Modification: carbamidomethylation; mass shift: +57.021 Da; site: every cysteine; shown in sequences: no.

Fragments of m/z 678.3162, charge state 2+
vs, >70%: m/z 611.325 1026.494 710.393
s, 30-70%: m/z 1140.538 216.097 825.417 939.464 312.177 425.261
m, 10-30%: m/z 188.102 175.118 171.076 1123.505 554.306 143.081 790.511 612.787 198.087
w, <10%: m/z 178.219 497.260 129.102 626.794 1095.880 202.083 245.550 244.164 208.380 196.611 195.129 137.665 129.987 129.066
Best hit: NTNSNDVGEIHR
Conf.: near certain
Other contenders: none in contention
Molecular formula: C53H86N20O22
Theoretical neutral mass: 1354.6226 Da
Error: -3.5 ppm
Matched intensity: 81%
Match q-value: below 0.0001
Protein match: AAA ATPase, central domain protein (Fjoh_2640, A5FGK6)
Measured neutral mass: 1354.618 Da
Stretches of unproven order: N1-T2
Ions assigned:
175.118 → y(1)+
188.102 → a(2)+
198.087 → b(2)-H2O+
202.083 → int. NS
216.097 → b(2)+
312.177 → y(2)+
425.261 → y(3)+
554.306 → y(4)+
611.325 → y(5)+
612.787 → y(11)-NH3++
710.393 → y(6)+
825.417 → y(7)+
939.464 → y(8)+
1026.494 → y(9)+
1123.505 → y(10)-NH3+
1140.538 → y(10)+

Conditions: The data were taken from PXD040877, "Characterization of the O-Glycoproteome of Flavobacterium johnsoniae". Sample source (organism): Flavobacterium johnsoniae UW101. Conditions of this sample: strain: UW101; extract: SDS-PAGE gel bands, trypsin digest. Proteins were proteolysed with trypsin. The spectra were recorded on Orbitrap Fusion Lumos.